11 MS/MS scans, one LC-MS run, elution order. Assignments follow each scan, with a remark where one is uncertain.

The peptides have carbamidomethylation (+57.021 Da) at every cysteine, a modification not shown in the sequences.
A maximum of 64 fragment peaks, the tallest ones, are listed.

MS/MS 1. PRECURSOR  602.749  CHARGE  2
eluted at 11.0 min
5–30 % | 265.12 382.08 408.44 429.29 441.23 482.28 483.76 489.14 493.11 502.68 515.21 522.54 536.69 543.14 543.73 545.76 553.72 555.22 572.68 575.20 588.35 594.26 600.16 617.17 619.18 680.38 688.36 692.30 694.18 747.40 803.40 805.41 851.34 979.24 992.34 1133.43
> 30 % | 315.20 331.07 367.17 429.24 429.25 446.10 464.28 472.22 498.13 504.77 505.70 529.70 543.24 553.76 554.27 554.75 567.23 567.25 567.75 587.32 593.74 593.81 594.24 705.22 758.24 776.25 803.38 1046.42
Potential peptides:
* ASY[Phospho]DTSAPNAK (confidence 0.98)
Peak annotations:
| m/z | ion |
|---|---|
| 429.24 | y4 |
| 587.32 | y6 |
| 688.36 | y7 |
| 803.40 | y8 |
| 1046.42 | y9 |
| 567.23 | y10++ |
| 705.22 | b6 |
| 776.25 | b7 |
| 515.21 | y9-NH3++ |
| 600.16 | b5-H2O |
| 758.24 | b7-H2O |
| 553.76 | p-H3PO4++ |
| 593.74 | p-H2O++ |
| 594.24 | p-NH3++ |
| 446.10 | SY[Phospho]D internal |

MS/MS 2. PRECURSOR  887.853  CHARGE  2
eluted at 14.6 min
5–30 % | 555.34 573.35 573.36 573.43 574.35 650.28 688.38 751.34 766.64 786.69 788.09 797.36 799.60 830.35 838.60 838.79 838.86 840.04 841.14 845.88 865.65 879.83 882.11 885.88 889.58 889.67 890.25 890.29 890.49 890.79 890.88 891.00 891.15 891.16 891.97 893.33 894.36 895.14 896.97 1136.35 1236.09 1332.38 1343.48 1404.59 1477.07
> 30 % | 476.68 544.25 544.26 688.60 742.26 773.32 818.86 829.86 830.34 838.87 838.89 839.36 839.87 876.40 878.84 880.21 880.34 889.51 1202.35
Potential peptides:
* T[Phospho]NYNDRY[Phospho]DEIRR (confidence 0.55)
* TNY[Phospho]NDRY[Phospho]DEIRR (confidence 0.35)
Peak annotations (top candidate):
| m/z | ion |
|---|---|
| 573.35 | y4 |
| 688.38 | y5 |
| 544.26 | y7++ |
| 797.36 | y11++ |
| 1202.35 | b8 |
| 555.34 | y4-H2O |
| 650.28 | y9-NH3++ |
| 838.86 | p-H3PO4++ |
| 878.84 | p-H2O++ |

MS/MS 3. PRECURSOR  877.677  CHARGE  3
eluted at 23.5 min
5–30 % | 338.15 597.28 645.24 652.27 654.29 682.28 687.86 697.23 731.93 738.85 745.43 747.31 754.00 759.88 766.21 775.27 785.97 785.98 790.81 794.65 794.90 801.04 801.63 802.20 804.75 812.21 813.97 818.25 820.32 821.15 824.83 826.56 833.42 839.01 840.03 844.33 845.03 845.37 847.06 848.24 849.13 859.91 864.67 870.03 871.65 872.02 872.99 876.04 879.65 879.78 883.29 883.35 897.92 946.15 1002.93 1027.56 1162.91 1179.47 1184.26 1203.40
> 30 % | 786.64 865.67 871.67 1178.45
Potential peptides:
* SSTPSS[Phospho]PTGTSSS[Phospho]DSGGHHIGWGER (confidence 0.10)
* SSTPSS[Phospho]PTGTS[Phospho]SSDSGGHHIGWGER (confidence 0.05)
* SSTPSS[Phospho]PTGTSS[Phospho]SDSGGHHIGWGER (confidence 0.05)
* SSTPSS[Phospho]PTGTSSSDS[Phospho]GGHHIGWGER (confidence 0.05)
* something else (confidence 0.75)
Peak annotations (top candidate):
| m/z | ion |
|---|---|
| 654.29 | y12++ |
| 824.83 | y15++ |
| 1002.93 | y19++ |
| 1178.45 | y22++ |
| 785.97 | y22+++ |
| 845.03 | p-H3PO4+++ |
| 871.67 | p-H2O+++ |
| 845.37 | p-H3PO4+++ isotope |

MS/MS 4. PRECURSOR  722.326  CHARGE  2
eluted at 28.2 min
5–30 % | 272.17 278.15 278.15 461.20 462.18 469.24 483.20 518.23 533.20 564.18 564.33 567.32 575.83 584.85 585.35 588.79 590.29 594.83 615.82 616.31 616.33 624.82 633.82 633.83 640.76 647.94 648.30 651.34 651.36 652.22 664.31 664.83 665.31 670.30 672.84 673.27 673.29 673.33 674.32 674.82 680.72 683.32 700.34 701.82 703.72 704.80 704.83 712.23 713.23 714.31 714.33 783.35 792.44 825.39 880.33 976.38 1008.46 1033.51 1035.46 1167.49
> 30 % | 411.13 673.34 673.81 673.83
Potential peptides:
* SRS[Phospho]PPTSELMMK (confidence 0.55)
* S[Phospho]RSPPTSELMMK (confidence 0.35)
Peak annotations (top candidate):
| m/z | ion |
|---|---|
| 278.15 | y2 |
| 1033.51 | y9 |
| 411.13 | b3 |
| 1035.46 | b9 |
| 518.23 | b9++ |
| 670.30 | y11-NH3++ |
| 469.24 | b9-H3PO4++ |
| 640.76 | b11-NH3++ |
| 673.33 | p-H3PO4++ |

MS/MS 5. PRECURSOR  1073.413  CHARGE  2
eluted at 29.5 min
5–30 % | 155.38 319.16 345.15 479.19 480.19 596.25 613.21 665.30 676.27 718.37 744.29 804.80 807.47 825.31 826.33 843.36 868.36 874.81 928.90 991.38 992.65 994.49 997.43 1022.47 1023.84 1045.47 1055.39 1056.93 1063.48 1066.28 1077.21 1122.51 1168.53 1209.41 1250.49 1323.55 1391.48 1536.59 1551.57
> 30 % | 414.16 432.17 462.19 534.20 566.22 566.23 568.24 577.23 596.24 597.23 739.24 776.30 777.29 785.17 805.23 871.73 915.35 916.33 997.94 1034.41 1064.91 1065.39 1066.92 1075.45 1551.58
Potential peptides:
* ESTNYPGDY[Phospho]TLCVSCDGK (confidence 0.85)
* something else (confidence 0.15)
Peak annotations:
| m/z | ion |
|---|---|
| 319.16 | y3 |
| 479.19 | y4 |
| 566.22 | y5 |
| 665.30 | y6 |
| 825.31 | y7 |
| 1551.58 | y13 |
| 776.30 | y13++ |
| 432.17 | b4 |
| 414.16 | b4-H2O |
| 577.23 | b5-H2O |
| 1064.91 | p-NH3++ |

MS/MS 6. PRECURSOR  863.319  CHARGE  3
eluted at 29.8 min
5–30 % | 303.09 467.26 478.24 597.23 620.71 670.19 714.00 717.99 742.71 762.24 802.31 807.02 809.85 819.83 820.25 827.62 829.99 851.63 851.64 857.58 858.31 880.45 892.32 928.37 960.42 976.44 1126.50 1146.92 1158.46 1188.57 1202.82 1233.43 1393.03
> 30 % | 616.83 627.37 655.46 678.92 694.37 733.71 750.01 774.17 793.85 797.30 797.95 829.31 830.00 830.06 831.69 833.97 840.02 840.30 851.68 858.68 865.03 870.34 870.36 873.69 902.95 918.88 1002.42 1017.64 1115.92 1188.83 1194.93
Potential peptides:
* AQCY[Phospho]MDTEQY[Phospho]EEAVRDYEK (confidence 0.40)
* AQCY[Phospho]MDTEQYEEAVRDY[Phospho]EK (confidence 0.20)
* something else (confidence 0.40)
Peak annotations (top candidate):
| m/z | ion |
|---|---|
| 880.45 | y7 |
| 819.83 | y12++ |
| 870.36 | y13++ |
| 1194.93 | y17++ |
| 918.88 | y14-H2O++ |

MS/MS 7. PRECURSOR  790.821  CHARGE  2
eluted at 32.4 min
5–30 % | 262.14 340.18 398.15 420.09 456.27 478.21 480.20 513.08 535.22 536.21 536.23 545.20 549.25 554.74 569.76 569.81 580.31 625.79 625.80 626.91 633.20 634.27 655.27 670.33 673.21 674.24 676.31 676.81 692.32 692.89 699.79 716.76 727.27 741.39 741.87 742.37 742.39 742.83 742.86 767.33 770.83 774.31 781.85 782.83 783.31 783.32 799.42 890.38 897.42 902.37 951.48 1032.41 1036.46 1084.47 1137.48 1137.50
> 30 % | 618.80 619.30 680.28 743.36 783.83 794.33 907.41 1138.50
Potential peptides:
* YS[Phospho]LTELNMAGCNK (confidence 0.50)
* Y[Phospho]SLTELNMAGCNK (confidence 0.40)
Peak annotations (top candidate):
| m/z | ion |
|---|---|
| 478.21 | y4 |
| 549.25 | y5 |
| 680.28 | y6 |
| 794.33 | y7 |
| 907.41 | y8 |
| 1036.46 | y9 |
| 1137.50 | y10 |
| 625.80 | y11++ |
| 545.20 | b4 |
| 674.24 | b5 |
| 1032.41 | b8 |
| 890.38 | y8-NH3 |

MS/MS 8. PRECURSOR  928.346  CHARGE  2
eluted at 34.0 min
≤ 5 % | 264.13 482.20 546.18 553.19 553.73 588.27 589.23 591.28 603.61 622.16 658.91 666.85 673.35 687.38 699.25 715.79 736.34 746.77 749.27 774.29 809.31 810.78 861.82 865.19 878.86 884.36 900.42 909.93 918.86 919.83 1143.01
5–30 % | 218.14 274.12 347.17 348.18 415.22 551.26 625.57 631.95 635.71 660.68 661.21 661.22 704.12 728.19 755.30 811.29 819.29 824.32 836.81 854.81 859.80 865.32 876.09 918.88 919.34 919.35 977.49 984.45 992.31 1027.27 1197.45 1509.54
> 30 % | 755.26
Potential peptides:
* FAQPGSFEY[Phospho]EY[Phospho]AMR (confidence 0.90)
Peak annotations:
| m/z | ion |
|---|---|
| 749.27 | y5 |
| 992.31 | y6 |
| 1509.54 | y11 |
| 755.26 | y11++ |
| 819.29 | y12++ |
| 854.81 | y13++ |
| 347.17 | b3 |
| 588.27 | b6 |
| 810.78 | y12-NH3++ |
| 919.34 | p-H2O++ |
| 919.83 | p-NH3++ |

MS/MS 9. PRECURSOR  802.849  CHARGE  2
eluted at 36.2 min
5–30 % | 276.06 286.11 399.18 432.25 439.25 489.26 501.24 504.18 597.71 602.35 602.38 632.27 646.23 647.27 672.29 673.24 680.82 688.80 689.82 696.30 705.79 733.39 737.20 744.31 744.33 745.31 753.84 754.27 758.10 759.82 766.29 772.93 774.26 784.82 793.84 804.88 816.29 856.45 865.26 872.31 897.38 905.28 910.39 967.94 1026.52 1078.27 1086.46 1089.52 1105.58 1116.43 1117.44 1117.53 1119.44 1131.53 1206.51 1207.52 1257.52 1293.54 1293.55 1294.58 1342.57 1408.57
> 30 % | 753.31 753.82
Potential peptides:
* VPDSTY[Phospho]EMIGGLDK (confidence 0.98)
Peak annotations:
| m/z | ion |
|---|---|
| 432.25 | y4 |
| 489.26 | y5 |
| 602.35 | y6 |
| 733.39 | y7 |
| 1206.51 | y10 |
| 1293.54 | y11 |
| 647.27 | y11++ |
| 1408.57 | y12 |
| 753.31 | y13++ |
| 399.18 | b4 |
| 872.31 | b7 |
| 1116.43 | b9 |
| 744.31 | y13-H2O++ |
| 793.84 | p-H2O++ |
| 1207.52 | y10 isotope |

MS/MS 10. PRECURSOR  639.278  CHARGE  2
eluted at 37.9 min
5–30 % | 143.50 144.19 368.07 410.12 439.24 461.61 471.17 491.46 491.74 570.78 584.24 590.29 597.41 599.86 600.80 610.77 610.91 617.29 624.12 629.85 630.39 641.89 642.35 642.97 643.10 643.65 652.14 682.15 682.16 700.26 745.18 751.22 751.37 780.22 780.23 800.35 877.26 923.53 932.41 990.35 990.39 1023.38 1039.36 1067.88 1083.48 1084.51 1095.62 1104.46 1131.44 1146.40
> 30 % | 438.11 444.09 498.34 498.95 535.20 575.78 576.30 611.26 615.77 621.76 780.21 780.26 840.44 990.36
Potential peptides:
* GHY[Phospho]Y[Phospho]VPLLR (confidence 0.99)
Peak annotations:
| m/z | ion |
|---|---|
| 498.34 | y4 |
| 597.41 | y5 |
| 840.44 | y6 |
| 1083.48 | y7 |
| 610.77 | y8++ |
| 438.11 | b3 |
| 780.22 | b5 |
| 877.26 | b6 |
| 990.35 | b7 |
| 410.12 | a3 |
| 590.29 | p-H3PO4++ |
| 624.12 | HY[Phospho]Y[Phospho] internal |

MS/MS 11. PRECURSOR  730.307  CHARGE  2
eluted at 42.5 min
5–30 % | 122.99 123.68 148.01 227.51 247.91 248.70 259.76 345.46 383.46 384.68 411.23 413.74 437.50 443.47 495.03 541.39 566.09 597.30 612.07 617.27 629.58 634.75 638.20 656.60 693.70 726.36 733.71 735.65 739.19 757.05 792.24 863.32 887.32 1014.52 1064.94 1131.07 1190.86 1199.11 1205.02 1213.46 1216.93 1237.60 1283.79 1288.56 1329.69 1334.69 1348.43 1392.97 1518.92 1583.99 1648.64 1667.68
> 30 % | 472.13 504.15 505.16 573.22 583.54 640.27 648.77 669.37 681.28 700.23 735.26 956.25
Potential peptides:
* YPY[Phospho]MVEWYTK (confidence 0.90)
Peak annotations:
| m/z | ion |
|---|---|
| 411.23 | y3 |
| 597.30 | y4 |
| 648.77 | y9++ |
| 504.15 | b3 |
| 863.32 | b6 |
| 640.27 | y9-NH3++ |
| 472.13 | PY[Phospho]M internal |

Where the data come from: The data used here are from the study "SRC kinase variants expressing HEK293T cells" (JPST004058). The sample was taken from Homo sapiens. Conditions of this sample: strain: HEK293T; material: cell lysate; extract: TiO2 phosphopeptide enrichment. The proteins were cleaved with trypsin.